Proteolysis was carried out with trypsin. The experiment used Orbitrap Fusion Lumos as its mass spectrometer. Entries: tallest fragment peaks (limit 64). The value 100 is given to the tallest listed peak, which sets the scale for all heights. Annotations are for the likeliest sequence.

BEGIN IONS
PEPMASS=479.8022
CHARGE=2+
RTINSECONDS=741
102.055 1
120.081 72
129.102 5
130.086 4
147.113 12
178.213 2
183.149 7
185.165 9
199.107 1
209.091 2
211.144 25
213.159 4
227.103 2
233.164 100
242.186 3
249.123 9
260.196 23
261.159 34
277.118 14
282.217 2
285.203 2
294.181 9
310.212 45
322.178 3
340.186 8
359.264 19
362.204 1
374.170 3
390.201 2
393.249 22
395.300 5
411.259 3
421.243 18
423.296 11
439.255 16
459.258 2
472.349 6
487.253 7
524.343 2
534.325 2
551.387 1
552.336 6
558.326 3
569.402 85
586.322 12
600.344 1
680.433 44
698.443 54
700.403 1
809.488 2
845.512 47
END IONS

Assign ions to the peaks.
ion	m/z
y1	147.11
y2	260.20
y3	359.26
y4	472.35
y5	569.40
y5^2	285.20
y6	698.44
y7	845.51
b2	261.16
b3	390.20
b4	487.25
y1-H2O	129.10
y1-NH3	130.09
y2-H2O	242.19
y6-H2O	680.43
a2	233.16
a3	362.20
a4	459.26
int PL-CO	183.15
int LV-CO	185.17
int EP-CO	199.11
int EP-H2O	209.09
int PL	211.14
int LV	213.16
int EP	227.10
int FE-CO	249.12
int FE	277.12
int PLV	310.21
int EPL-H2O	322.18
int EPL	340.19
int FEP	374.17
int PLVI	423.30
int EPLV	439.26
immonium E	102.06
immonium F	120.08

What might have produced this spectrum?
LFEPLVIK (confidence 99%)

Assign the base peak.
The m/z 233.164 peak is a2, meaning the first 2 residues (LF), charge 1+, minus CO.

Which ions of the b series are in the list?
b2, b3 and b4.

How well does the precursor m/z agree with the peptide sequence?
Expected m/z 479.8022; deviation -0.1 ppm.

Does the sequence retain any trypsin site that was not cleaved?
No missed cleavages.